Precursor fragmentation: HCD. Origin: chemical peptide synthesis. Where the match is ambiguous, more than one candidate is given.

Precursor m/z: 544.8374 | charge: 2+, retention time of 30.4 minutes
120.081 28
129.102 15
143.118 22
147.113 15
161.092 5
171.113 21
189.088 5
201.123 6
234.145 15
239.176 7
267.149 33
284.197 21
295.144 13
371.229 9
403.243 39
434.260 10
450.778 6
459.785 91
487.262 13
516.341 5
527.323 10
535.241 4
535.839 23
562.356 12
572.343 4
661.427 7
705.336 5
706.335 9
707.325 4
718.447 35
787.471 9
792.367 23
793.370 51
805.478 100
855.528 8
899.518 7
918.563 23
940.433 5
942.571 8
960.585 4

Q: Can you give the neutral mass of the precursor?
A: 1087.660 Da, the result of (m/z minus 1.00728) times 2.

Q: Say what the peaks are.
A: y_1 +K (147.113); y_2 +S (234.145); y_4 +SL (434.260); y_5 +K (562.356); y_6 +V (661.427); y_7 +G (718.447); y_8 +S (805.478); y_8²⁺ (403.243); y_9 +I (918.563); y_9²⁺ (459.785); b_2 +GL (171.113); b_3 +I (284.197); b_4 +S (371.229); b_6 +GV (527.323); b_9 +KSL (855.528); b_10 +S (942.571); y_1-H2O (129.102); y_8-H2O (787.471); y_9-H2O²⁺ (450.778); a_2 (143.118); int. IS (201.123)

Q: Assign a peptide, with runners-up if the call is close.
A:
1. GLISGVKSLSK (prob. 0.99)

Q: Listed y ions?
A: y1, y2, y4, y5, y6, y7, y8 and y9.

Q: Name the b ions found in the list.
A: b2, b3, b4, b6, b9 and b10.

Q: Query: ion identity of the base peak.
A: The identity of the m/z 805.478 peak is y_8: the last 8 residues (SGVKSLSK), charge 1+.